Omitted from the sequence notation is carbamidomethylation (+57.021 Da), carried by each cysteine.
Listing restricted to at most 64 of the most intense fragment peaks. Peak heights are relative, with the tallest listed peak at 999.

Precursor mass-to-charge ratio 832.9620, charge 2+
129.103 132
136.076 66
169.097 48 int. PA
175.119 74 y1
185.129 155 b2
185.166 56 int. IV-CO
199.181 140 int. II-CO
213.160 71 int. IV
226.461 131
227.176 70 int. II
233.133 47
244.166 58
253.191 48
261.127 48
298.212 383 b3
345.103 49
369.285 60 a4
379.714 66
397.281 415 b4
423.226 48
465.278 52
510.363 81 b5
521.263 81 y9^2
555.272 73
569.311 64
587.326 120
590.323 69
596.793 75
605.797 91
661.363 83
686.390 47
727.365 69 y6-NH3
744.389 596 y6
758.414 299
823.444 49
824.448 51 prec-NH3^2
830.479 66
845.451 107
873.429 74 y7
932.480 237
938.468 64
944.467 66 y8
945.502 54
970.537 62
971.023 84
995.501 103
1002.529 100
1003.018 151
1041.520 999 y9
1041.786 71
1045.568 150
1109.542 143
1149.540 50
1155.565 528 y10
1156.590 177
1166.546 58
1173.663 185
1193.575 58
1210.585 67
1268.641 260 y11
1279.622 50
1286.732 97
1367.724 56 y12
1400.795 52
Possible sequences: {"AIIVLNPAEPPMIMR": "60%", "AIIVINPAEPPLMMR": "35%"}
Neutral mass: 1663.909 Da

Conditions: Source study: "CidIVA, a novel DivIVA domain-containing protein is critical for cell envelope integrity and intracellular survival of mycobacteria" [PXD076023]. The sample: organism: Mycobacterium smegmatis; material: cell lysate immunoprecipitate; treatment: anti-FLAG pull-down; time: 12 h growth. The peptides result from digestion with trypsin. Measured on orbitrap (HCD).